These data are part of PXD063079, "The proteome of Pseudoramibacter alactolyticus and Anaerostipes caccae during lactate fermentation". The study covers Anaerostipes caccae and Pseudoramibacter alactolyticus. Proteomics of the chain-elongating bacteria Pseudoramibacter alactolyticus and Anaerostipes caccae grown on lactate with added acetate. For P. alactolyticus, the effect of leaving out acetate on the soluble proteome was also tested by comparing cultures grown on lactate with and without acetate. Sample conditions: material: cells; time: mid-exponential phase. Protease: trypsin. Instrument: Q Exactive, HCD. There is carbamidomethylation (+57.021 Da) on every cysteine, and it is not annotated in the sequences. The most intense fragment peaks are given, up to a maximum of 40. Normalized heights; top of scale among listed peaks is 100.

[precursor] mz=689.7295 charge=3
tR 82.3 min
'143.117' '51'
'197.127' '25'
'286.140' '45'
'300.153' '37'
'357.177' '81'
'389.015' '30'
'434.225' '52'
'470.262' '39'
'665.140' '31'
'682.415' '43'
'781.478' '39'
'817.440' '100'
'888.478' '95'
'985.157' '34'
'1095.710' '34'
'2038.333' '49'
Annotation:
ion	m/z
y_4	434.23
y_8	817.44
y_9 +A	888.48
b_3 +AVD	286.14
b_4 +A	357.18
b_5 +I	470.26
b_7 +IV	682.42
b_8 +V	781.48
a_2	143.12
internal DAI	300.15
Best hit: AVDAIIVVVDALAGVQVGTEK 90%
Mods: none
Formula: C92H159N23O30
Monoisotopic mass: 2066.1623 Da
Intensity explained: 74%
Cleavages seen: 8 of 20
Taxon: Pseudoramibacter alactolyticus